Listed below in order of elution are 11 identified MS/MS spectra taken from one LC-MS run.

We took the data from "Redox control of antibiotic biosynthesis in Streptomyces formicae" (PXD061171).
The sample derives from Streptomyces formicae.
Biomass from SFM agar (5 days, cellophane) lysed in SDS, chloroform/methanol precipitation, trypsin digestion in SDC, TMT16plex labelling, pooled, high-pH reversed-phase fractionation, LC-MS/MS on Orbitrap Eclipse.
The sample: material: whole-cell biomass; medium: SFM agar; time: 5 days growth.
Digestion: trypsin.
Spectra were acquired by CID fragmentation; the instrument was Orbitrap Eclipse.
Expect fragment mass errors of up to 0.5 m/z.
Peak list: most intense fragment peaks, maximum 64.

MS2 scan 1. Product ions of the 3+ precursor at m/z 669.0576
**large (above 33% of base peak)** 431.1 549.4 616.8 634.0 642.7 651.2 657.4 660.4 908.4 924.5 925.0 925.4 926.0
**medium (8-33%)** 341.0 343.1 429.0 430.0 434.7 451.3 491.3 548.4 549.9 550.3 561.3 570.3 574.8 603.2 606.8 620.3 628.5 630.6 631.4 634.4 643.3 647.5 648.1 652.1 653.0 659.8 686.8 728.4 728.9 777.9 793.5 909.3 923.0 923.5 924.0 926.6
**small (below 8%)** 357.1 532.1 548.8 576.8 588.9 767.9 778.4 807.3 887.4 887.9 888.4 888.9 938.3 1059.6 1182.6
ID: (+304.21)-SC(+57.02)LQDK(+304.21)DVK(+304.21)
Certainty: confident
Identified fragments: y1 (451.3), y4 2+ (549.4), y5 2+ (606.8), y8 2+ (807.3), b4 (793.5), b5 (908.4), b7 2+ (728.4), b8 2+ (777.9), b5 iso1 (909.3)

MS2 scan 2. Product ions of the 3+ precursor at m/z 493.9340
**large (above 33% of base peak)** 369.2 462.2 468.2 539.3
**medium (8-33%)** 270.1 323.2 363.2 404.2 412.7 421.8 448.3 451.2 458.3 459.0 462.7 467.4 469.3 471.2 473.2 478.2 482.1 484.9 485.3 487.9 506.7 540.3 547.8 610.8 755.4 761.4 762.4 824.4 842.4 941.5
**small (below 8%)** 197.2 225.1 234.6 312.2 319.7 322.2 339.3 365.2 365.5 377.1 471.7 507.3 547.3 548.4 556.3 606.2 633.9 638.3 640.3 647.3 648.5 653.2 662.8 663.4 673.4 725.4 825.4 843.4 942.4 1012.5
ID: (+304.21)-SFTDSVAVGHR
Certainty: confident
Identified fragments: y2 (312.2), y3 (369.2), y4 (468.2), y4 2+ (234.6), y5 2+ (270.1), y6 (638.3), y6 2+ (319.7), y7 (725.4), y7 2+ (363.2), b3 (640.3), b4 (755.4), b5 (842.4), b5 2+ (421.8), b7 (1012.5), b7 2+ (506.7), b8 2+ (556.3), y4-NH3 (451.2), b5-H2O (824.4), b8-H2O 2+ (547.3), b6-H2O 2+ or y9-H2O 2+ (462.2), y9 2+ or b6 2+ (471.2), y5 or b2 (539.3), y9 or b6 (941.5), precursor-H2O 3+ (487.9), y4 iso1 (469.3), b5-H2O iso1 (825.4), b5 iso1 (843.4)

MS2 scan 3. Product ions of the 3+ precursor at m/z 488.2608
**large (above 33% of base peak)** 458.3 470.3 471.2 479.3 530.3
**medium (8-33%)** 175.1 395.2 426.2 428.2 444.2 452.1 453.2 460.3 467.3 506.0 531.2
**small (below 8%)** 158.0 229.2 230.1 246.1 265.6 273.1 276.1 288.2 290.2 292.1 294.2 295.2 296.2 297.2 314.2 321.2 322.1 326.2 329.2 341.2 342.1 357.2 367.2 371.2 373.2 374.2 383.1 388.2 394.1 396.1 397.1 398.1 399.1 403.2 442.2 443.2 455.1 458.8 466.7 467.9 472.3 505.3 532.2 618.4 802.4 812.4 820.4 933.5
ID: (+304.21)-EALDSLPEER
Certainty: probable
Identified fragments: y1 (175.1), y4 (530.3), y8 2+ (479.3), b2 (505.3), b3 (618.4), b5 (820.4), b6 (933.5), b6 2+ (467.3), b6-H2O 2+ (458.3), y4 iso1 (531.2)

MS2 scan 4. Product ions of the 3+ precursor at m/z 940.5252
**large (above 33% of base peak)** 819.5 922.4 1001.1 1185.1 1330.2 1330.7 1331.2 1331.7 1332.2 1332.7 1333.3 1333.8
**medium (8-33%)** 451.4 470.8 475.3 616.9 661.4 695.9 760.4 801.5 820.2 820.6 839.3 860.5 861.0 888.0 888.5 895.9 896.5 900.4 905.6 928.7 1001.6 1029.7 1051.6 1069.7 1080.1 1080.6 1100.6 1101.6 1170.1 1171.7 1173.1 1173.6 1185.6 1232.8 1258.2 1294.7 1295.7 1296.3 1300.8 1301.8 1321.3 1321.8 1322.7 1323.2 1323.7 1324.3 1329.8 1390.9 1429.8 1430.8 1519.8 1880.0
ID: (+304.21)-GIGEGTPLAAEEGTYEGK(+304.21)K(+304.21)
Certainty: confident
Identified fragments: y1 (451.4), y3 2+ (470.8), y4 (1069.7), y5 (1232.8), y5 2+ (616.9), y6 (1333.8), y7 (1390.9), y8 (1519.8), y8 2+ (760.4), y10 2+ (860.5), y11 2+ (895.9), y13 2+ (1001.1), y14 2+ (1051.6), y15 2+ (1080.1), y17 2+ (1173.1), y18 3+ (820.2), b2 (475.3), b4 (661.4), b6 (819.5), b8 (1029.7), b9 (1100.6), b10 (1171.7), b11 (1300.8), b12 (1429.8), b16 (1880.0), b18 2+ (1185.1), b6-H2O (801.5), a7 (888.5), b9 iso1 (1101.6), b11 iso1 (1301.8), b12 iso1 (1430.8)

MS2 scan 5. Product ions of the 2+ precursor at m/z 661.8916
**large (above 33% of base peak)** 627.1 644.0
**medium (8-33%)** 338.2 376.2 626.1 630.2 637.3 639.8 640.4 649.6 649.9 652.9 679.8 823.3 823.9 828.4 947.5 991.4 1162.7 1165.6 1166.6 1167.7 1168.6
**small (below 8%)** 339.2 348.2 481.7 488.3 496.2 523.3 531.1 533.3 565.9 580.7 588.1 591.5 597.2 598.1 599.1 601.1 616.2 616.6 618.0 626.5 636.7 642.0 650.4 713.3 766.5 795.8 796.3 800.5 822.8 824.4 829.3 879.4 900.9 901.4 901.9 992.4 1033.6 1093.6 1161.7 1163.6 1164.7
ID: (+304.21)-AFTAALTAPR
Certainty: probable
Identified fragments: y8 (800.5), y9 (947.5), b1 (376.2), b2 (523.3), b5 (766.5), b6 (879.4), b8-H2O (1033.6), a1 (348.2), precursor-H2O 2+ (652.9)

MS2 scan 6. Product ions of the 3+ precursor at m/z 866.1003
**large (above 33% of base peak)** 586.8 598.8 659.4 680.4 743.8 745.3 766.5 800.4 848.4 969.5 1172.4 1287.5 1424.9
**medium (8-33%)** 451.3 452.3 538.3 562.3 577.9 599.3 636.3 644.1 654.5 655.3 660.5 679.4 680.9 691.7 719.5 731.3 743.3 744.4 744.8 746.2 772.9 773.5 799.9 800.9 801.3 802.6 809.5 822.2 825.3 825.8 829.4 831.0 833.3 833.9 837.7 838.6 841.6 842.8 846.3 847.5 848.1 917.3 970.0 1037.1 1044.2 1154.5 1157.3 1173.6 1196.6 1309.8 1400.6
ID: (+304.21)-PEQPPPFVIDPTGADPDTENR
Certainty: probable
Identified fragments: y6 (731.3), y7 (846.3), y8 (917.3), y10 2+ (538.3), y11 (1172.4), y11 2+ (586.8), y12 (1287.5), y12 2+ (644.1), y13 (1400.6), y18 2+ (969.5), b3 (659.4), b8 (1196.6), b8 2+ (598.8), b9 (1309.8), b10 (1424.9), y7-NH3 (829.4), b19 2+ or y11-H2O (1154.5), b3 iso1 (660.5), y11 iso1 (1173.6)

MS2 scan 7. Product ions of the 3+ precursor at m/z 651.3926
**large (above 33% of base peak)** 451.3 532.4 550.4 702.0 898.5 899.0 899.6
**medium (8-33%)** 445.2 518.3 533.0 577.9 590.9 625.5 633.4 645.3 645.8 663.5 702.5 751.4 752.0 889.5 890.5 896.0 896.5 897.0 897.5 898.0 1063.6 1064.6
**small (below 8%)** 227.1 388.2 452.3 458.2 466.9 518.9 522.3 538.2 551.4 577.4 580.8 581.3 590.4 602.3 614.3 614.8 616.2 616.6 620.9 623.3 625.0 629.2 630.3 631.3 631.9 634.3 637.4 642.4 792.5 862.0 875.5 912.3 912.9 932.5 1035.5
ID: (+304.21)-RPAVFGMPELVK(+304.21)
Certainty: confident
Identified fragments: y1 (451.3), y2 (550.4), y3 (663.5), y4 (792.5), y5 (889.5), y5 2+ (445.2), b5 (875.5), b6 (932.5), b6 2+ (466.9), b7 (1063.6), b8 2+ (580.8), b9 2+ (645.3), b10 2+ (702.0), b11 2+ (751.4), b7 2+ or y2-H2O (532.4), y1 iso1 (452.3), y2 iso1 (551.4), y5 iso1 (890.5), b7 iso1 (1064.6)

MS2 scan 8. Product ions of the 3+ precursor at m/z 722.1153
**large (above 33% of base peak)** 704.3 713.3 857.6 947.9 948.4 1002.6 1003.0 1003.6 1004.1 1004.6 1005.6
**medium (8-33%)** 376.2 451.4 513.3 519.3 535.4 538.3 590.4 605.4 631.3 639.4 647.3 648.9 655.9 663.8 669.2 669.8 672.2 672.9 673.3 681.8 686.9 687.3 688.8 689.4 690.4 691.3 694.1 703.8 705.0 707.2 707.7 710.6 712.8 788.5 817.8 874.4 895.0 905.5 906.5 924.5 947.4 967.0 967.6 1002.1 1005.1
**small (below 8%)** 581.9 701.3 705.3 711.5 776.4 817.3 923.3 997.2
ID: (+304.21)-AITVVSGYWK(+304.21)K(+304.21)
Certainty: probable
Identified fragments: y1 (451.4), y10 2+ (895.0), b1 (376.2), b3 (590.4), b4 (689.4), b5 (788.5), b10 2+ (857.6)

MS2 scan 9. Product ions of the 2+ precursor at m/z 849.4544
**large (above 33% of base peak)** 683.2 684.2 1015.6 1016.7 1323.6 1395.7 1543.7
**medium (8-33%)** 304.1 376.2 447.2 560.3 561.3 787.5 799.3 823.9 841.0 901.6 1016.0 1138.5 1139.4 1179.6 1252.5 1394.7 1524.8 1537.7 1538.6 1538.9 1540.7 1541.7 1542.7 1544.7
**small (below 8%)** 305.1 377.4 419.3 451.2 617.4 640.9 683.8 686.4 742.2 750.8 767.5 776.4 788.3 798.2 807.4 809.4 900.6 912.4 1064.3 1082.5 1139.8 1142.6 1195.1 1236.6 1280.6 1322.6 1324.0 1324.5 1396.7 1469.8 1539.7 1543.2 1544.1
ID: (+304.21)-AALGGLLDYTDER
Certainty: confident
Identified fragments: y2 (304.1), y5 (683.2), y6 (798.2), y10 (1138.5), y12 (1322.6), b1 (376.2), b2 (447.2), b3 (560.3), b4 (617.4), b6 (787.5), b7 (900.6), b8 (1015.6), b11 (1394.7), b6 iso1 (788.3)

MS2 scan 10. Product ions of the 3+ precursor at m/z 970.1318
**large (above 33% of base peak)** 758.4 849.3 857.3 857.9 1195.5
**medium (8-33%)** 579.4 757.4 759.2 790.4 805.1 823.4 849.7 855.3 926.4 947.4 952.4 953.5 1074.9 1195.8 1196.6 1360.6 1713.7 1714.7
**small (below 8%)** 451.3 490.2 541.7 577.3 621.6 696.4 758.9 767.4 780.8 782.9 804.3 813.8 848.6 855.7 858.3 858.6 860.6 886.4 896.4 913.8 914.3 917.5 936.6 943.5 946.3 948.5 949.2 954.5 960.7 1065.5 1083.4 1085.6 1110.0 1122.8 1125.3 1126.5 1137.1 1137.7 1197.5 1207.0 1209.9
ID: (+304.21)-GIEEGYELPPGADDDVWALSDAER
Certainty: probable
Identified fragments: y4 (490.2), y5 (577.3), y8 (947.4), y12 2+ (696.4), y16 (1713.7), y16 2+ (857.3), b5 (790.4), b8 (1195.5), b17 2+ (1074.9), b18 2+ (1110.0), y8 iso1 (948.5)

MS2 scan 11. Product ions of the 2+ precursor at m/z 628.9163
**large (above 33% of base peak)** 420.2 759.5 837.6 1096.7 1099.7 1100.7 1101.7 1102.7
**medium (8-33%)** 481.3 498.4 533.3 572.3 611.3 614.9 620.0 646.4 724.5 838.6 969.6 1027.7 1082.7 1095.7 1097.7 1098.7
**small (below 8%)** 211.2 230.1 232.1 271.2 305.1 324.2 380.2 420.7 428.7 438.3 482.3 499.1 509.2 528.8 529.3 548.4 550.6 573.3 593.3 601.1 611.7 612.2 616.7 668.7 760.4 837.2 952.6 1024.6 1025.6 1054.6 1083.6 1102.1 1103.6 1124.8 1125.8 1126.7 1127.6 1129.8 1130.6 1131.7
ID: (+304.21)-DLLIPLLR
Certainty: confident
Identified fragments: y4 (498.4), y5 (611.3), y6 (724.5), y7 (837.6), b1 (420.2), b2 (533.3), b3 (646.4), b4 (759.5), b6 (969.6), b7 (1082.7), y2-NH3 (271.2), y4-NH3 (481.3), precursor-H2O 2+ (620.0), y4-NH3 iso1 (482.3), b4 iso1 (760.4), y7 iso1 (838.6), b7 iso1 (1083.6)